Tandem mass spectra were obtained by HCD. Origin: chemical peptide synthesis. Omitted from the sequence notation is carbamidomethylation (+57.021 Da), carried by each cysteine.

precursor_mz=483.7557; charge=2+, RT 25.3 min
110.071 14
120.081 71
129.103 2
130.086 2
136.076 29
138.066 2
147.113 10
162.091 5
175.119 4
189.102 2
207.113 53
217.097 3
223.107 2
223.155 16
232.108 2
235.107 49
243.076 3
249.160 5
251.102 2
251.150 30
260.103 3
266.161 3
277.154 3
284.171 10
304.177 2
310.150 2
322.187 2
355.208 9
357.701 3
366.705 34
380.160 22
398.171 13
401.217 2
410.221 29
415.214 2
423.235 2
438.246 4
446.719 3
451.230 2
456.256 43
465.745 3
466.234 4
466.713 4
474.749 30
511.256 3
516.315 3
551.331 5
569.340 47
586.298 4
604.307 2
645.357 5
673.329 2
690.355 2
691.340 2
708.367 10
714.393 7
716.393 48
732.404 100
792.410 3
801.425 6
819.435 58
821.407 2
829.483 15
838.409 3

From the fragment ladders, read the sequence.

Neutral precursor mass: 965.497 Da, from m/z 483.7557 at charge 2+.

For the y series, read from the C-terminus and start from water plus a proton (19.018):
y1 147.113: +128.095 = K
y2 284.171: +137.058 = H
y3 355.208: +71.037 = A
y4 456.256: +101.048 = T
y5 569.340: +113.084 = L/I
y6 732.404: +163.064 = Y
y7 819.435: +87.031 = S
Subtract the last y ion from the whole peptide (MH+): 147.07 = F

Beginning at a proton (1.007), read the b ions from the N-terminus:
b2 235.107: +234.100 = a gap that could be A + Y, or F + S, or H + P
b3 398.171: +163.064 = Y
b4 511.256: +113.085 = L/I

The matching peptide is FSYLTAHK; 965.497 Da is its calculated mass. The mass differences alone cannot distinguish L from I.

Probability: 99%
Interpreted peaks: 147.113 (y1); 284.171 (y2); 355.208 (y3); 456.256 (y4); 569.340 (y5); 732.404 (y6); 366.705 (y6^2+); 819.435 (y7); 410.221 (y7^2+); 235.107 (b2); 398.171 (b3); 511.256 (b4); 129.103 (y1-H2O); 130.086 (y1-NH3); 266.161 (y2-H2O); 438.246 (y4-H2O); 551.331 (y5-H2O); 714.393 (y6-H2O); 357.701 (y6-H2O^2+); 801.425 (y7-H2O); 401.217 (y7-H2O^2+); 217.097 (b2-H2O); 380.160 (b3-H2O); 207.113 (a2); 474.749 (parent-H2O^2+); 223.107 (int. SY-CO); 249.160 (int. YL-CO); 251.102 (int. SY); 277.154 (int. YL); 310.150 (int. TAH); 423.235 (int. LTAH); 110.071 (H immonium); 120.081 (F immonium); 136.076 (Y immonium)